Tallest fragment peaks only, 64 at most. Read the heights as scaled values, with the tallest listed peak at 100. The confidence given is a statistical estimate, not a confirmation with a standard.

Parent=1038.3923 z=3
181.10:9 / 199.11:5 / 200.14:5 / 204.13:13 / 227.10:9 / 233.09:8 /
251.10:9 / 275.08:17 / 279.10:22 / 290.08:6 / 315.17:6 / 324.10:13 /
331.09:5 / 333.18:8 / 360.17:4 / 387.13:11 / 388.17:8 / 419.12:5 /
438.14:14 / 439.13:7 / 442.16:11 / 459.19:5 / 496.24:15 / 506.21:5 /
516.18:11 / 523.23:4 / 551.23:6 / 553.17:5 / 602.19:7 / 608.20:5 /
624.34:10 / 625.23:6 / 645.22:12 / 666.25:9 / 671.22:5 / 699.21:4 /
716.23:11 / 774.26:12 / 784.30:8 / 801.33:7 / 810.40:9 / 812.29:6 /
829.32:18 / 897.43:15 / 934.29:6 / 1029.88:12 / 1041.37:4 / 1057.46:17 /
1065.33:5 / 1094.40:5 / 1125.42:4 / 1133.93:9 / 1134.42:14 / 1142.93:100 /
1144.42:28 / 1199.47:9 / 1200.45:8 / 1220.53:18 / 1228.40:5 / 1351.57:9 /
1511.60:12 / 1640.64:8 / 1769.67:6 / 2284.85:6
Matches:
1) YDYC[Carbamidomethyl]NIPEC[Carbamidomethyl]EEEC[Carbamidomethyl]MYC[Carbamidomethyl]SGEKYEGK - 0.99
Monoisotopic mass: 3112.1541 Da
Error: +0.3 ppm
Matched intensity: 78%
Bonds covered: 19 of 23
Protein's organism: Mus musculus
Peaks accounted for: internal PE-28 199.11, y2 204.13, internal PE 227.10, a2 251.10, internal C[Carbamidomethyl]N 275.08, b2 279.10, internal EC[Carbamidomethyl] 290.08, y3-18 315.17, internal YC[Carbamidomethyl] 324.10, y3 333.18, internal PEC[Carbamidomethyl] 387.13, internal EC[Carbamidomethyl]E 419.12, internal YC[Carbamidomethyl]N 438.14, internal DYC[Carbamidomethyl] 439.13, b3 442.16, y4 496.24, internal PEC[Carbamidomethyl]E 516.18, internal YC[Carbamidomethyl]NI 551.23, internal DYC[Carbamidomethyl]N 553.17, b4 602.19, y5 624.34, internal PEC[Carbamidomethyl]EE 645.22, b5-17 699.21, b5 716.23, internal PEC[Carbamidomethyl]EEE 774.26, a6 801.33, y7 810.40, b6-17 812.29, b6 829.32, y8 897.43, y16^2+ 1029.88, y9 1057.46, y17^2+ 1094.40, y18-18^2+ 1133.93, y18-17^2+ 1134.42, y18^2+ 1142.93, y19^2+ 1199.47, y10 1220.53, y11 1351.57, y12 1511.60, y13 1640.64, y14 1769.67, y18 2284.85

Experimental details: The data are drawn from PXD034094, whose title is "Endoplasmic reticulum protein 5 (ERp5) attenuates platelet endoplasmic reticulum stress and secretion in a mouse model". The material is from Mus musculus. Recorded for this sample: genotype: wild type; material: platelet releasate; treatment: thrombin 0.5 U/ml; time: 5 min; sex: male. The protease here was trypsin. MS/MS on Q Exactive HF, fragmentation by HCD.